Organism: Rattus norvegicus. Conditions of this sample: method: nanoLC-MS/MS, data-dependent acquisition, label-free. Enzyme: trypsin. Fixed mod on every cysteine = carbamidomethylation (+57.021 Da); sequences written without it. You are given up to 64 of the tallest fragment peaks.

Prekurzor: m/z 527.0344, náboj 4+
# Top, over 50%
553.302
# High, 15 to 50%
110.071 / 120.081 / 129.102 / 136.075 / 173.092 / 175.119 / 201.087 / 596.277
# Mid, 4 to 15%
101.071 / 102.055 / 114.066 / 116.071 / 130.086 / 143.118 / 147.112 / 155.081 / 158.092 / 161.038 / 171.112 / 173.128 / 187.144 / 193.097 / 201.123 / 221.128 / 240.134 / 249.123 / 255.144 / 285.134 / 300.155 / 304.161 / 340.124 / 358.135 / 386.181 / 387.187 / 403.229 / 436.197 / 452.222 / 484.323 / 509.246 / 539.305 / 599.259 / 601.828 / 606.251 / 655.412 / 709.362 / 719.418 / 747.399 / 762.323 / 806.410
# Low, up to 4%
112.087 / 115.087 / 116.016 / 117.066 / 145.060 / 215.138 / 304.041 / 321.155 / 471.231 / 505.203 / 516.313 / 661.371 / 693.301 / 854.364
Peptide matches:
  KEEPPSLRPAPPPISGGGYR (90%)
Molecular formula: C94H149N27O28
Intensity explained: 46%
Backbone bonds with an ion: 9 of 19
Species: Rattus norvegicus
What each peak is:
102.06: imm. E
112.09: imm. R-17
117.07: int(SG-28)
136.08: imm. Y
145.06: int(SG)
158.09: y1-17
173.13: int(SL-28)
175.12: y1
201.12: int(SL)
240.13: b2-18
321.16: y2-17
387.19: b3
452.22: y4
509.25: y5
553.30: b10^2
596.28: y6
601.83: b11^2
709.36: y7
806.41: y8